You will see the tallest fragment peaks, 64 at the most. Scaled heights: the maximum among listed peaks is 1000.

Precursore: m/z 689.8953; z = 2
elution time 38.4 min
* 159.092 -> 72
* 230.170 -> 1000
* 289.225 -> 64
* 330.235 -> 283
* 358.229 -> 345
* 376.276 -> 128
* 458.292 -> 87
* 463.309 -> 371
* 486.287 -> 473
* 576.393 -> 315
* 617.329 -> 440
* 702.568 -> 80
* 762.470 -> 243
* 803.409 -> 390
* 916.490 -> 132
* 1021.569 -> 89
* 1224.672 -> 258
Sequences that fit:
#1 [TMT6plex]-QQMWISK[TMT6plex], 99%
Chemical formula: C57[13C]8H105N13[15N]2O15S
Precursor mass error: -6.1 ppm
Specificity: one end was not made by the enzyme
Stretches of unproven order: none
Matched peaks: 376.28 -> y(1); 463.31 -> y(2); 576.39 -> y(3); 762.47 -> y(4); 1021.57 -> y(6); 358.23 -> b(1); 486.29 -> b(2); 617.33 -> b(3); 803.41 -> b(4); 916.49 -> b(5); 330.24 -> a(1); 458.29 -> a(2); 159.09 -> imm. W; 230.17 -> intact tag

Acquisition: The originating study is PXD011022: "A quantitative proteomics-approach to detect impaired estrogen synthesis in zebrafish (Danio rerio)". Organism: Danio rerio. Conditions of this sample: material: liver; time: 21 days exposure. Cleavage enzyme: trypsin. Which instrument? Q Exactive.